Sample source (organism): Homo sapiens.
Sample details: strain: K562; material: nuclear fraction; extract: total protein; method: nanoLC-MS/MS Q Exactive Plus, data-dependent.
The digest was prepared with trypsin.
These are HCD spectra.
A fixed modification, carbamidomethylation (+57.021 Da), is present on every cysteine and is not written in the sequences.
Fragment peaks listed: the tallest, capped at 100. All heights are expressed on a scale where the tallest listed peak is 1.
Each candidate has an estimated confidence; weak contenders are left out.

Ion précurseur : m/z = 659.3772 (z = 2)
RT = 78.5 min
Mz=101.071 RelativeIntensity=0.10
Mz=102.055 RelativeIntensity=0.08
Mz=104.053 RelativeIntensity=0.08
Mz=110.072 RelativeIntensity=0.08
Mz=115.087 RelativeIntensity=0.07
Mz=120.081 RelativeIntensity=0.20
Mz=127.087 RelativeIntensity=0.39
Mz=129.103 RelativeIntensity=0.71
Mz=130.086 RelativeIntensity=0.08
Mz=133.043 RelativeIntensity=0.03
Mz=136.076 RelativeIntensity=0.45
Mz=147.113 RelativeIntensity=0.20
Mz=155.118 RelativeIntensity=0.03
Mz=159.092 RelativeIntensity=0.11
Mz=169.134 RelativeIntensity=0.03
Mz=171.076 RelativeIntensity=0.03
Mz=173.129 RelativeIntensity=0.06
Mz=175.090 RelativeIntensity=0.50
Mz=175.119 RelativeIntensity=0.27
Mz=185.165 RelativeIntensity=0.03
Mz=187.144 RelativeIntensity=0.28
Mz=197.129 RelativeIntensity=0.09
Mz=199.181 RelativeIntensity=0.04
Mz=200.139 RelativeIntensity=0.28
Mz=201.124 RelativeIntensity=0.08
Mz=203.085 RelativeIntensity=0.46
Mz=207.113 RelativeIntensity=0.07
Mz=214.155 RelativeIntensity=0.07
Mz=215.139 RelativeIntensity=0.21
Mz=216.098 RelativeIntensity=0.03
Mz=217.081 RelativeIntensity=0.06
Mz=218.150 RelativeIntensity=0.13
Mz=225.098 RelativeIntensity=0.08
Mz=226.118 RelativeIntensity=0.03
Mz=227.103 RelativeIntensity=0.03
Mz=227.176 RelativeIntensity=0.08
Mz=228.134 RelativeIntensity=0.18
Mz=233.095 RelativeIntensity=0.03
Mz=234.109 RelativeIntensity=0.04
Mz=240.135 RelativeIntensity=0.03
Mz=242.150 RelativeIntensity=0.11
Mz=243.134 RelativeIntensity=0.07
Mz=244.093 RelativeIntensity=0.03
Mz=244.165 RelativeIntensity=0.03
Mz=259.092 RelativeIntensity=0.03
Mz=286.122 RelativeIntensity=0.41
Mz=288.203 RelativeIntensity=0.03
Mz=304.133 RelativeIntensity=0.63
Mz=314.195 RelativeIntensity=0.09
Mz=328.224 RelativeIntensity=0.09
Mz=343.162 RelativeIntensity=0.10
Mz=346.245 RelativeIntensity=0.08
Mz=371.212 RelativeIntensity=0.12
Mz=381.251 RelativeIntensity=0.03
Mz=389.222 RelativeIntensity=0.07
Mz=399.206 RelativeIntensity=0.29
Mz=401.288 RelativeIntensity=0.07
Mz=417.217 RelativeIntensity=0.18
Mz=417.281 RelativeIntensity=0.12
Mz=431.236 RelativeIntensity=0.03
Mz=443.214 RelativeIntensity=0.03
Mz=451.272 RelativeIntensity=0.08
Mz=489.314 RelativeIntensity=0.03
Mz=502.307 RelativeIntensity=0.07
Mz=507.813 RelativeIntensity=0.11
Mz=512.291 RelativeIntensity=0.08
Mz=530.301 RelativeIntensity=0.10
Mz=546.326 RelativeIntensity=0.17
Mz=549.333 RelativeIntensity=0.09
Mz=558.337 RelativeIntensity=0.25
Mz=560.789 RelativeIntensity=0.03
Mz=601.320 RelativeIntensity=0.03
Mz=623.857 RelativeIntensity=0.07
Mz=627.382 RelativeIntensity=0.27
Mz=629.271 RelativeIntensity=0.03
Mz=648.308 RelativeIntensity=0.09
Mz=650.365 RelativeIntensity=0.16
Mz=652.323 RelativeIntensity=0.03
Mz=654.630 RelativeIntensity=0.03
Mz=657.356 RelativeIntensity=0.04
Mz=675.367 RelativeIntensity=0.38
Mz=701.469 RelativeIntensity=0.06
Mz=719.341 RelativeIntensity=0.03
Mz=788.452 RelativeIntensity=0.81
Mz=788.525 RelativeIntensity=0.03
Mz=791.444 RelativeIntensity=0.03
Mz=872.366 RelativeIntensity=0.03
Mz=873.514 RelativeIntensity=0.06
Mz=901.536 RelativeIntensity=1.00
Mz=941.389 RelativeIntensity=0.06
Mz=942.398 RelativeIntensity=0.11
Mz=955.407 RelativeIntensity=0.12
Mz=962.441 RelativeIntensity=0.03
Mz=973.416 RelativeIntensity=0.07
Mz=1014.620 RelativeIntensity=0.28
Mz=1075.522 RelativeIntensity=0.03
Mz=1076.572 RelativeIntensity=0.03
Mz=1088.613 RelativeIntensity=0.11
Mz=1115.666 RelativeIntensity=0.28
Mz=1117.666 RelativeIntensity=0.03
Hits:
#1 AMTILLEEAKAK, firm
Chemical formula: C58H104N14O18S
Bond coverage: 11 of 11
Neutral mass: 1316.740 Da
Order not shown by the fragments: none
Labelled peaks:
102.055  immonium E
104.053  immonium M
129.103  y1-H2O
130.086  y1-NH3
147.113  y1
175.090  a2
187.144  int. TI-CO
197.129  int. TI-H2O
199.181  int. IL-CO
200.139  y2-H2O
201.124  y2-NH3
203.085  b2
215.139  int. TI
218.150  y2
227.176  int. IL
233.095  int. MT
243.134  int. LE
259.092  int. EE
286.122  b3-H2O
304.133  b3
328.224  int. TIL
346.245  y3
389.222  a4
399.206  b4-H2O
417.217  b4
417.281  y4
443.214  int. LEEA
451.272  y8 2+
502.307  a5
507.813  y9 2+
512.291  b5-H2O
530.301  b5
546.326  y5
549.333  y10-H2O 2+
558.337  y10 2+
623.857  y11 2+
650.365  prec-H2O 2+
657.356  y6-H2O
675.367  y6
788.452  y7
901.536  y8
1014.620  y9
1115.666  y10